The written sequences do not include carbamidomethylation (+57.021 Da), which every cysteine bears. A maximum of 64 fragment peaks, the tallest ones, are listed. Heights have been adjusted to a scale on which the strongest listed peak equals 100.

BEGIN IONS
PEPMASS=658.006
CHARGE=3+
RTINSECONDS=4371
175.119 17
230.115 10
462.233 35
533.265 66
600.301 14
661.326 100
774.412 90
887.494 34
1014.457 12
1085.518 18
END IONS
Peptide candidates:
#1 TQGALEALDDAILQATGER - 0.99
Modifications: none; Monoisotopic mass: 1970.9909 Da; Bonds covered: 9 of 18; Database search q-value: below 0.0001; Protein match: Short chain dehydrogenase (CCNA_01728, A0A0H3C836); Species: Caulobacter vibrioides; Neutral mass: 1970.996 Da; Order taken from the database: T1-Q2, G3-E6, A7-D10, T16-E18
Peaks accounted for:
175.119,y1
230.115,b2
462.233,y4
533.265,y5
600.301,b6
661.326,y6
774.412,y7
887.494,y8
1014.457,b10
1085.518,b11

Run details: The sample derives from Caulobacter vibrioides. The digestion used trypsin. Instrument: Q Exactive Plus; fragmentation: HCD.